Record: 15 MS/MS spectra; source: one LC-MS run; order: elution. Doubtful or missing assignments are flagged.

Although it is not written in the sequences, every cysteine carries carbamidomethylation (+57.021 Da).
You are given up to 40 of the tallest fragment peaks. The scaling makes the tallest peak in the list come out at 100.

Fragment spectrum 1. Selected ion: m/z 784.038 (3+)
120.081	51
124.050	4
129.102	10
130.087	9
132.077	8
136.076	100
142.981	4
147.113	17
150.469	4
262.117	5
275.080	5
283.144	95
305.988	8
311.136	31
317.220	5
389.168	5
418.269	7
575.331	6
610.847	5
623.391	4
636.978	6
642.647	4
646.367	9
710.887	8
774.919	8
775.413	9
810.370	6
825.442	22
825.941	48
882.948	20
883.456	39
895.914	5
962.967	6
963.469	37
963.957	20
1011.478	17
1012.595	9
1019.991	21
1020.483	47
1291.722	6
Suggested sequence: YFNCDTQEAAHGRAPAAATGIK with an M+1 precursor
Confidence: probable
Other possibilities: YFN(+0.98)CDTQEAAHGRAPAAATGIK (unlikely)
A deamidated peptide is hard to tell from a heavier isotope of the unmodified one.
Modified residues: only the fixed ones
Chemical formula: C100H153N31O33S
Theoretical neutral mass: 2348.0968 Da
Bonds covered: 13 of 21
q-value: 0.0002
From protein: Ferredoxin/flavodoxin oxidoreductase,beta subunit (CD630_01170, Q18CK7)
Annotation (top candidate): immonium F 120.081; y1-H2O 129.102; y1-NH3 130.087; immonium Y 136.076; y1 147.113; int(FN) 262.117; int(NC) 275.080; a2 283.144; b2 311.136; y3 317.220; y4 418.269; y12++ 575.331; y13++ 610.847; y14++ 646.367; y15++ 710.887; y16++ 774.919; y17++ 825.442; y17++ 13C 825.941; y18++ 882.948; y18++ 13C 883.456; y19++ 962.967; y19++ 13C 963.469; y20-NH3++ 1011.478; y11 1012.595; y20++ 1019.991; y14 1291.722

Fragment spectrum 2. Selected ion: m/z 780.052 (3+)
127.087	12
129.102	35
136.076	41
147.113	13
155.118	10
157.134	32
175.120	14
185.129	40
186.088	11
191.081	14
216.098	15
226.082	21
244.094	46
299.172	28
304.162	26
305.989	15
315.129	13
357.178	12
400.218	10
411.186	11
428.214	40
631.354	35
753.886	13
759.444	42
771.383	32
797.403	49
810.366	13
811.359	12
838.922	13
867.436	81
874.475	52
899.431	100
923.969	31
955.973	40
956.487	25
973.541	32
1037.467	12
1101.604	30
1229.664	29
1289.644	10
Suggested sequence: IANELGM(+15.99)SNYQQVDKGNLTAR
Confidence: confident
Modified residues: oxidation on M7
Chemical formula: C97H160N30O35S
Theoretical neutral mass: 2337.1383 Da
Bonds covered: 13 of 20
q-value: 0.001
From protein: Small, acid-soluble spore protein alpha (sspA, Q183C2)
Peptide ends: one end was not made by the enzyme
Annotation: immonium Y 136.076; a2 157.134; y1 175.120; b2 185.129; int(AN) 186.088; int(NE-CO) 216.098; int(NE-H2O) 226.082; int(NE) 244.094; b3 299.172; int(ANE) 315.129; int(NEL) 357.178; a4 400.218; b4-NH3 411.186; b4 428.214; y6 631.354; y13++ 753.886; y7 759.444; y14++ 797.403; y16-CH4SO++ 867.436; y8 874.475; y16++ 899.431; y17-CH4SO++ 923.969; y17++ 955.973; y9 973.541; y10 1101.604; y11 1229.664

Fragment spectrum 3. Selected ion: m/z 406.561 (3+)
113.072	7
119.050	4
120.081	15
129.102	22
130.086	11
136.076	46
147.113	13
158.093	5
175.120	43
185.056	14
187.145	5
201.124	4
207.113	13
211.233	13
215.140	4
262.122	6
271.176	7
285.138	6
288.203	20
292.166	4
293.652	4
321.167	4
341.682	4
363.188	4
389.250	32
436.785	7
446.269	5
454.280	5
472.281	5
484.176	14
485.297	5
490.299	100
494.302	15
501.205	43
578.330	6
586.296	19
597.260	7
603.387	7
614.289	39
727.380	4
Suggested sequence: DNDRLITTLR with an M+1 precursor
Confidence: confident
Modified residues: none
Chemical formula: C50H89N17O18
Theoretical neutral mass: 1215.6571 Da
Bonds covered: 8 of 9
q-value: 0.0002
From protein: UvrABC system protein A (uvrA, Q180Q9)
Annotation: y1-NH3 158.093; y1 175.120; int(IT-CO) 187.145; int(IT) 215.140; y2-NH3 271.176; y2 288.203; y3 389.250; y7++ 436.785; b4-NH3 484.176; y8-H2O++ 485.297; y4 490.299; y8++ 494.302; b4 501.205; a5 586.296; b5-NH3 597.260; y5 603.387; b5 614.289; b6 727.380

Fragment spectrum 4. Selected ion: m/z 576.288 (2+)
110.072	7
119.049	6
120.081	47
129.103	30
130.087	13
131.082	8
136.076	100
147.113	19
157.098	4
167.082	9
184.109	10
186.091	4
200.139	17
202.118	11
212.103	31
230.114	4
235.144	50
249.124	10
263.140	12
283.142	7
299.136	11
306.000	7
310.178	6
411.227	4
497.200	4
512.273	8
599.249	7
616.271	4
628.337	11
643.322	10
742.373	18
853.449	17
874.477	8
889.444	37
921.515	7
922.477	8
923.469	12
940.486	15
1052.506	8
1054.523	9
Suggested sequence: PNSPLMTTYK
Confidence: probable
Modified residues: none
Chemical formula: C51H82N12O16S
Theoretical neutral mass: 1150.5692 Da
Bonds covered: 8 of 9
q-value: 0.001
From protein: (R)-2-hydroxy-4-methylpentanoate CoA-transferase (hadA, Q5U921)
Peptide ends: one end was not made by the enzyme
Annotation: y1-H2O 129.103; y1-NH3 130.087; immonium Y 136.076; y1 147.113; a2 184.109; b2 212.103; b3 299.136; y2 310.178; y3 411.227; y4 512.273; y5 643.322; y7 853.449; y8-H2O 922.477; y8-NH3 923.469; y8 940.486; y9 1054.523

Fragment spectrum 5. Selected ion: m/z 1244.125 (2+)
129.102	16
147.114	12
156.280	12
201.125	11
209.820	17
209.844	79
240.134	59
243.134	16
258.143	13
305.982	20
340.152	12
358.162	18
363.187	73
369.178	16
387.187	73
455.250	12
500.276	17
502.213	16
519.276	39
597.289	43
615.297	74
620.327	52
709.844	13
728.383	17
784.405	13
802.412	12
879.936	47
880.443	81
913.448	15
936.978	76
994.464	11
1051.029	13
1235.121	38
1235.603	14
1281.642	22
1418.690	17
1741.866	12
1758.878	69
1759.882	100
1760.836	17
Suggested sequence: GSIEIDIPKDHGFEQSLTGVSEK with an M+1 precursor
Confidence: confident
Modified residues: none
Chemical formula: C108H172N28O39
Theoretical neutral mass: 2485.2336 Da
Bonds covered: 11 of 22
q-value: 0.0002
From protein: Carbon monoxide dehydrogenase (cooS, Q18CR1)
Annotation: y1-H2O 129.102; y1 147.114; int(SI) 201.125; b3-H2O 240.134; int(IE) 243.134; b3 258.143; int(EID-H2O) 340.152; int(EID) 358.162; y3 363.187; b4-H2O 369.178; b4 387.187; b5 500.276; y5 519.276; b6-H2O 597.289; b6 615.297; y6 620.327; y13++ 709.844; b7 728.383; y16++ 879.936; y16++ 13C 880.443; precursor-NH3++ 1235.121; y12 1281.642; y13 1418.690; y16-NH3 1741.866; y16 1758.878; y16 13C 1759.882

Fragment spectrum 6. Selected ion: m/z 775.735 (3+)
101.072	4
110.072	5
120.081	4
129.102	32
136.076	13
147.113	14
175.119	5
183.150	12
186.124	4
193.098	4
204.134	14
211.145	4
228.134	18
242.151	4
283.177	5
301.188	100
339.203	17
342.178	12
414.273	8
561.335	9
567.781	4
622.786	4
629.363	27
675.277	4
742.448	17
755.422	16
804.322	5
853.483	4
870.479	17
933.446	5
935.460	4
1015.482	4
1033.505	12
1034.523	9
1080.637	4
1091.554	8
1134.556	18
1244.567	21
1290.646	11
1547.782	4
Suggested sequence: INNVEKADMNDPLQIGASIPGK with an M+1 precursor
Confidence: probable
Modified residues: none
Chemical formula: C99H166N28O34S
Theoretical neutral mass: 2323.1842 Da
Bonds covered: 10 of 21
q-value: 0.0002
From protein: Pyruvate carboxylase (pycA, Q18CA4)
Annotation: immonium Q 101.072; y1-H2O 129.102; y1 147.113; int(PL-CO) 183.150; y2-H2O 186.124; y2 204.134; int(PL) 211.145; b2 228.134; y5-H2O++ 242.151; y3-H2O 283.177; y3 301.188; int(PLQ) 339.203; b3 342.178; y4 414.273; b11++ 622.786; y7 629.363; y8 742.448; y9-NH3 853.483; b9 1015.482; y11 1080.637; b11 1244.567

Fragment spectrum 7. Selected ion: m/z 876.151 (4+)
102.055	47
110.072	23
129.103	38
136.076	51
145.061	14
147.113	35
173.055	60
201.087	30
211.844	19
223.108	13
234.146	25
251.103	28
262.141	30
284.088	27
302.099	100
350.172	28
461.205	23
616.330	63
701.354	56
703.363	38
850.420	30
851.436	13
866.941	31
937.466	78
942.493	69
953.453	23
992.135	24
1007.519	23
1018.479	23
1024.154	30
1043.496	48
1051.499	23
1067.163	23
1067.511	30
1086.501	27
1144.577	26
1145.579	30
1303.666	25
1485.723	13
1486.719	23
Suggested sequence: DGEAGPN(+0.98)GRPGLGGYGGSGGYHGYNTLSFSPSGIDK with an M+2 precursor
Confidence: likely
Other possibilities: DGEAGPNGRPGLGGYGGSGGYHGYN(+0.98)TLSFSPSGIDK with an M+2 precursor (unlikely)
From protein: Uncharacterized protein (CD630_05890, Q189D4)
Annotation (top candidate): immonium E 102.055; immonium H 110.072; y1-H2O 129.103; immonium Y 136.076; a2 145.061; y1 147.113; b2 173.055; int(EA) 201.087; y2 262.141; b3-H2O 284.088; b3 302.099; y6 616.330; y7 703.363; y8 850.420; y9 937.466; y29+++ 953.453; y31+++ 1024.154; y14 1485.723; y14 13C 1486.719

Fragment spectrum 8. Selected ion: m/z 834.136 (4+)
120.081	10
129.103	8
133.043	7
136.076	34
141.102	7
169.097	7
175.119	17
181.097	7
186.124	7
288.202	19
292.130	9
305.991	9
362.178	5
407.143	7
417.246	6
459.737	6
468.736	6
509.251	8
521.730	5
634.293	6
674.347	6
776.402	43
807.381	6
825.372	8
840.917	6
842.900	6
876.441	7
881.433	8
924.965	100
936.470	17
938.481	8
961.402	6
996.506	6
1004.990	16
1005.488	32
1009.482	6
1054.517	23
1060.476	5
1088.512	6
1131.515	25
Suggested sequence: EFNKDN(+0.98)ETVM(+15.99)VCPAEGFYATPGLGRDEIR with an M+1 precursor
Confidence: possible
Other possibilities: EFN(+0.98)KDNETVM(+15.99)VCPAEGFYATPGLGRDEIR with an M+1 precursor (possible)
From protein: Aminotransferase (aspB, Q18BK6)
Annotation (top candidate): immonium F 120.081; immonium C(cam) 133.043; immonium Y 136.076; int(PA-CO) 141.102; int(PA) 169.097; y1 175.119; y2 288.202; int(M(+15.99)VC) 407.143; y3 417.246; b5 634.293; y12++ 674.347; y14++ 776.402; y15++ 840.917; y16++ 876.441; y17++ 924.965; b8-H2O 961.402; y18++ 1004.990; y18++ 13C 1005.488; y19++ 1054.517; b9-H2O 1060.476

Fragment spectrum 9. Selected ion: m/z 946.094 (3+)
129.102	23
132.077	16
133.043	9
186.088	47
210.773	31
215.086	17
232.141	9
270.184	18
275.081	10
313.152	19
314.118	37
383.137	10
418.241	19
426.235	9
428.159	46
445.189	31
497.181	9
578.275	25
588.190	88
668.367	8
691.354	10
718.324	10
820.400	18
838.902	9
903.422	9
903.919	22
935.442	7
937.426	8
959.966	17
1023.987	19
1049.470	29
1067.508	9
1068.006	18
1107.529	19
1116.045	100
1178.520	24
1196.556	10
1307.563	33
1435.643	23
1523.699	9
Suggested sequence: CVANCPSGAIELQKEENDELCSVRG with an M+1 precursor
Confidence: confident
Modified residues: only the fixed ones
Chemical formula: C113H187N35O44S3
Theoretical neutral mass: 2834.2633 Da
Bonds covered: 17 of 24
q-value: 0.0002
From protein: Oxidoreductase, Fe-S subunit (CD630_01750, Q18CR7)
Annotation: a1 133.043; int(AN) 186.088; y2 232.141; int(NC) 275.081; int(PSGA) 313.152; y4 418.241; int(PSGAI) 426.235; b4-NH3 428.159; b4 445.189; y5 578.275; b5-NH3 588.190; y6 691.354; y12++ 718.324; y7 820.400; y14++ 838.902; y15++ 903.422; y15++ 13C 903.919; y8 935.442; y16++ 959.966; y18++ 1023.987; y9 1049.470; y19++ 1067.508; y19++ 13C 1068.006; y20-NH3++ 1107.529; y20++ 1116.045; y10 1178.520; y11 1307.563; y12 1435.643

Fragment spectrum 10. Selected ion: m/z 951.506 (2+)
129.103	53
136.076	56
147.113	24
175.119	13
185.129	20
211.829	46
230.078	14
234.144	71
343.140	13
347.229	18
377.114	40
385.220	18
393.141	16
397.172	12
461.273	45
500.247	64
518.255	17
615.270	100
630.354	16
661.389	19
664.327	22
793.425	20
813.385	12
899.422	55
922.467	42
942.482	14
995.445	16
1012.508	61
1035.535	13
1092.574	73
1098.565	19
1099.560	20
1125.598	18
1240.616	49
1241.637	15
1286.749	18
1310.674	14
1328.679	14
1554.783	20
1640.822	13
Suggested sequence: RLDDN(+0.98)GNIILDSINISK with an M+1 precursor
Confidence: probable
Modified residues: deamidation on N5
Chemical formula: C80H137N23O30
Theoretical neutral mass: 1899.9902 Da
Bonds covered: 12 of 16
From protein: Glutamine--fructose-6-phosphate aminotransferase [isomerizing] (glmS, Q18CK9)
Annotation: y1-H2O 129.103; y1 147.113; y2 234.144; y3 347.229; b3 385.220; y4 461.273; b4 500.247; b5 615.270; y6 661.389; b12++ 664.327; b8 899.422; precursor-NH3++ 942.482; b9 1012.508; b10 1125.598; b11 1240.616; b14 1554.783

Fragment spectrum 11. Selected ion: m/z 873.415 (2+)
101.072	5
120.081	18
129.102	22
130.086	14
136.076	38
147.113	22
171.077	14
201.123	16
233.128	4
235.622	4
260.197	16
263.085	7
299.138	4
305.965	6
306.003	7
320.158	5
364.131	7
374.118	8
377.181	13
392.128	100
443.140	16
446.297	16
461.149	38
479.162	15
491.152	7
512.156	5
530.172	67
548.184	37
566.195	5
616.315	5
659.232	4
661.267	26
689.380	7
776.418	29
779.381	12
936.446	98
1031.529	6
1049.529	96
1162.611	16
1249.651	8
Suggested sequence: CFTSSIICSNESVIK with an M+1 precursor
Confidence: confident
Modified residues: only the fixed ones
Chemical formula: C73H121N19O26S2
Theoretical neutral mass: 1743.8172 Da
Bonds covered: 9 of 14
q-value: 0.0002
From protein: NAD kinase (ppnK, Q18AP9)
Annotation: immonium F 120.081; y1-H2O 129.102; y1-NH3 130.086; y1 147.113; int(SI) 201.123; y2 260.197; y4 446.297; int(CSNE) 491.152; y6 689.380; y7 776.418; y8 936.446; y9 1049.529; y10 1162.611; y11 1249.651

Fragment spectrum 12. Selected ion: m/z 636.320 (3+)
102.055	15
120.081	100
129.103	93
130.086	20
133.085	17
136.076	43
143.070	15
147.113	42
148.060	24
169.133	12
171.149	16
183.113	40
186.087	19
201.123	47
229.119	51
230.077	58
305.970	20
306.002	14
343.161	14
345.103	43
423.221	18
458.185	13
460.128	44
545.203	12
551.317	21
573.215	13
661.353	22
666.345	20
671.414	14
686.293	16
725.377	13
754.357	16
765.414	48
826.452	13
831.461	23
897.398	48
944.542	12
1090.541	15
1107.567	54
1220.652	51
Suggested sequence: IDNDDIIDNLVDKFEK with an M+1 precursor
Confidence: confident
Modified residues: none
Chemical formula: C83H132N20O31
Theoretical neutral mass: 1904.9367 Da
Bonds covered: 11 of 15
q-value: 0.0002
From protein: SpoOJ/ParA/ParB/repB family protein (CD630_09960, Q18AJ7)
Annotation: immonium E 102.055; immonium F 120.081; y1-H2O 129.103; y1-NH3 130.086; y1 147.113; a2 201.123; b2 229.119; int(DN) 230.077; b3 343.161; int(DND) 345.103; y3 423.221; b4 458.185; int(DNDD) 460.128; y4 551.317; b5 573.215; y5 666.345; b6 686.293; y6 765.414; y9-NH3 1090.541; y9 1107.567; y10 1220.652

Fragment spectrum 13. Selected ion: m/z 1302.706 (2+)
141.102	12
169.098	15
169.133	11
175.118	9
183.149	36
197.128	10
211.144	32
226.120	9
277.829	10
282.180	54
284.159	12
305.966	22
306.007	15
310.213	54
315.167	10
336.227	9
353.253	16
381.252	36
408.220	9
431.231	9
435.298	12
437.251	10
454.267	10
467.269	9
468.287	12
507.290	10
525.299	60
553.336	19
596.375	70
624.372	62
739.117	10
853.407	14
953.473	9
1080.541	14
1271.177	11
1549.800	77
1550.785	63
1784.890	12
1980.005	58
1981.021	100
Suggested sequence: APIVSGVPVSFPGTTLQVGSSGQYVR with an M+1 precursor
Confidence: probable
Modified residues: none
Chemical formula: C117H187N31O36
Theoretical neutral mass: 2602.3755 Da
Bonds covered: 11 of 25
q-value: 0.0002
From protein: Spore cortex-lytic enzyme pre-pro-form (sleC, Q188Z5)
Annotation: a2 141.102; b2 169.098; int(VP-CO) 169.133; y1 175.118; int(PI-CO) 183.149; int(VP) 197.128; int(PI) 211.144; b3 282.180; int(PVS) 284.159; int(PIV) 310.213; a4 353.253; b4 381.252; int(PVSF) 431.231; y3 437.251; int(PIVSG) 454.267; b5 468.287; b6-H2O 507.290; b6 525.299; int(PIVSGV) 553.336; a7 596.375; b7 624.372; y8 853.407; y10 1080.541; y15 1549.800; y19 1980.005; y19 13C 1981.021

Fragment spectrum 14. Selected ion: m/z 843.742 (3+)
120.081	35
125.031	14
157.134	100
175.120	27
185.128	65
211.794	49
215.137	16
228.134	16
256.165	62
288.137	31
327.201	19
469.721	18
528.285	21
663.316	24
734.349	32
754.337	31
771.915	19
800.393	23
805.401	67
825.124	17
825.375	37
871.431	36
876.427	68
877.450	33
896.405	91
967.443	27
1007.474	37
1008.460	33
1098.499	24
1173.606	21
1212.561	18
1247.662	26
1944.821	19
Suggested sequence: AIAMGADAVAIASSALM(+15.99)AAACQQYR with an M+2 precursor
Confidence: probable
Modified residues: oxidation on M17
Chemical formula: C105H175N31O35S3
Theoretical neutral mass: 2526.2029 Da
Bonds covered: 9 of 24
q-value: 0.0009
From protein: Oxidative stress glutamate synthase (CD630_08280, Q18A21)
Annotation: a2 157.134; y1 175.120; b2 185.128; b3 256.165; y5 754.337; b9 800.393; y6 825.375; b10 871.431; y7 896.405; y8 967.443

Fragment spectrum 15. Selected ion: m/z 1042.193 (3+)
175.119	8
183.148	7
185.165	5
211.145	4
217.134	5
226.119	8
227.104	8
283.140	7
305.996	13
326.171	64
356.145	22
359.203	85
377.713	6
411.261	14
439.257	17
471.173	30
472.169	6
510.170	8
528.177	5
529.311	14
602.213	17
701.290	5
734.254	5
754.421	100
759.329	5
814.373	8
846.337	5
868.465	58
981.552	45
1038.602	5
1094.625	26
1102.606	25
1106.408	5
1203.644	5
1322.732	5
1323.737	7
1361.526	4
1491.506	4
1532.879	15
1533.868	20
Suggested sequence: VLPEEDMPFMENGTPLDIILNPQGIPSR with an M+2 precursor
Confidence: probable
Other possibilities: VLPEEDMPFMEN(+0.98)GTPLDIILNPQGIPSR with an M+1 precursor (unlikely)
A deamidated peptide is hard to tell from a heavier isotope of the unmodified one.
Modified residues: none
Chemical formula: C138H220N34O44S2
Theoretical neutral mass: 3121.5464 Da
Bonds covered: 11 of 27
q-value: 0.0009
From protein: DNA-directed RNA polymerase subunit beta (rpoB, Q18CF1)
Annotation (top candidate): y1 175.119; int(LP-CO) 183.148; a2 185.165; int(LP) 211.145; int(PQ) 226.119; int(PE) 227.104; int(PQG) 283.140; int(PLD) 326.171; int(PEE) 356.145; y3 359.203; y7++ 377.713; a4 411.261; b4 439.257; int(PEED) 471.173; y5 529.311; int(PEEDM) 602.213; y7 754.421; b7 814.373; y8 868.465; y9 981.552; y10 1094.625; y12 1322.732; y12 13C 1323.737; y14 1532.879

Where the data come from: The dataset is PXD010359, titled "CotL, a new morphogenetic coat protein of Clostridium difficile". Sample species: Clostridioides difficile 630. Sample details: strain: 630; material: spores; extract: total spore proteins, urea 8 M. Proteins were subjected to digestion with trypsin. These are HCD spectra acquired on Q Exactive HF.